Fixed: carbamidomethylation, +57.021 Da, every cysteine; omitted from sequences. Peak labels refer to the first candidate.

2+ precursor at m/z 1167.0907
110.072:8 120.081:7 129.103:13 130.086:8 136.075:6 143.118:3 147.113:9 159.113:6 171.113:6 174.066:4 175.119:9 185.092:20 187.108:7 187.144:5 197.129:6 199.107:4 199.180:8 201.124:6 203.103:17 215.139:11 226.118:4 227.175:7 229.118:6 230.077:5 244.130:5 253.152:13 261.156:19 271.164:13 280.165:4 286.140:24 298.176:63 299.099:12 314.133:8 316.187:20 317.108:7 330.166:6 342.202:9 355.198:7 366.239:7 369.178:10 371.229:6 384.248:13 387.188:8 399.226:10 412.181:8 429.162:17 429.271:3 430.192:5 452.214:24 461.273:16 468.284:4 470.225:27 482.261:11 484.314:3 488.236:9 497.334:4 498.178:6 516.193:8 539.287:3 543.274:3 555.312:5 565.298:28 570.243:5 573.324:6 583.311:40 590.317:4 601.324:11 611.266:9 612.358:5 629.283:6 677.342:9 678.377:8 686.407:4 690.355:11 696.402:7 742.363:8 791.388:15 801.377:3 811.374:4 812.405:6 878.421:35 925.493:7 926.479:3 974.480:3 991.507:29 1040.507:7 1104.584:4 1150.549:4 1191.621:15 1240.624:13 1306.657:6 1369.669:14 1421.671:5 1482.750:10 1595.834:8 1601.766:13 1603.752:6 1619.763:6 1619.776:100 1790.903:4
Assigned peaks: y1 (147.113) | y2 (261.156) | y4 (461.273) | y5 (590.317) | y6 (677.342) | y7 (791.388) | y8 (878.421) | y9 (991.507) | y10 (1104.584) | y11 (1191.621) | y12 (1306.657) | y13 (1421.671) | y15 (1619.776) | b2 (203.103) | b3 (316.187) | b4 (429.271) | b6 (601.324) | y1-18 (129.103) | y1-17 (130.086) | y2-17 (244.130) | y9-17 (974.480) | y15-18 (1601.766) | b2-18 (185.092) | b3-18 (298.176) | b6-18 (583.311) | a6 (573.324) | GL-28 internal (143.118) | GL internal (171.113) | TI-28 internal (187.144) | TI-18 internal (197.129) | PT internal (199.107) | II-28 internal (199.180) | SI internal (201.124) | TI internal (215.139) | II internal (227.175) | ID internal (229.118) | IDG internal (286.140) | PTD internal (314.133) | ESL internal (330.166) | IID internal (342.202) | IIDG internal (399.226) | PTDD internal (429.162) | PTDDS internal (516.193) | PTDDSI internal (629.283)
Best candidate: TTIIDGLPTDDSILSNSESLNK
Certainty: near certain
Modifications: none
Calculated monoisotopic mass: 2332.1646 Da
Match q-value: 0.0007
Observed mass: 2332.167 Da

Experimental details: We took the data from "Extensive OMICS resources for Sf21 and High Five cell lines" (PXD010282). The study covers Spodoptera frugiperda and Trichoplusia ni. Protease used: trypsin. The software merged each recognised isotope cluster into one peak at charge 1.